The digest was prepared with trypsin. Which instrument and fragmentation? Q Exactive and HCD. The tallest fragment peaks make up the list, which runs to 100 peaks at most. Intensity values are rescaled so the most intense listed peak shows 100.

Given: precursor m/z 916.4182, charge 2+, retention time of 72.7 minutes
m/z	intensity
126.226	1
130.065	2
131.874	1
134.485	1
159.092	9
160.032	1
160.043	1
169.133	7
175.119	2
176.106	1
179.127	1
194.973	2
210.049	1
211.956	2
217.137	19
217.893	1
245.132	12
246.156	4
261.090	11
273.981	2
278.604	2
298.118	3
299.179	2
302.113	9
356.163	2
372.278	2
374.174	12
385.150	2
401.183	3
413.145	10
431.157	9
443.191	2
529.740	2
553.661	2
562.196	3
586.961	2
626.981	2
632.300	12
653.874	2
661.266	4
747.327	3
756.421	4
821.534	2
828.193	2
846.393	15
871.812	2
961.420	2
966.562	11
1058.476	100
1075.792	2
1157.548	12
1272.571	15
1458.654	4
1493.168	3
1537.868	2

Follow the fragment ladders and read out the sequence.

At charge 2+, a precursor m/z of 916.4182 gives a neutral mass of 1830.822 Da.

y-ion ladder, read starting at the C-terminus, from H2O plus a proton (19.018):
y1 175.119: +156.101 = R
y2 246.156: +71.037 = A
y 632.300: +386.144 = a gap, left open
y 747.327: +115.027 = D
y 846.393: +99.066 = V
y 961.420: +115.027 = D
y 1058.476: +97.056 = P
y 1157.548: +99.072 = V
y 1272.571: +115.023 = D
y 1458.654: +186.083 = W
Interval from the last y ion to the full peptide (MH+): 373.18 = a gap, left open

We read the b series from the N-terminus, starting from a proton (1.007):
b2 245.132: +244.125 = a gap (could be F + P, or L/I + M, in either order)
b3 374.174: +129.042 = E

Reading, N- to C-terminus: [244.125]EWDVPDVD[386.144]AR (unresolved stretches are given as masses).

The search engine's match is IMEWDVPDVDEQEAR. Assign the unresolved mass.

Gap 244.125 -> IM (244.125)
Gap 386.144 -> EQE (386.144)
The peptide's calculated mass is 1830.809 Da.

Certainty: good
Annotation: {"159.09": "immonium W", "175.12": "y1", "217.14": "a2", "245.13": "b2", "246.16": "y2", "261.09": "int. ME", "302.11": "int. WD", "356.16": "b3-H2O", "374.17": "b3", "401.18": "int. WDV", "413.15": "int. EWD-H2O", "431.16": "int. EWD", "529.74": "y9++", "562.20": "int. MEWD", "632.30": "y5", "747.33": "y6", "846.39": "y7", "961.42": "y8", "1058.48": "y9", "1157.55": "y10", "1272.57": "y11", "1458.65": "y12"}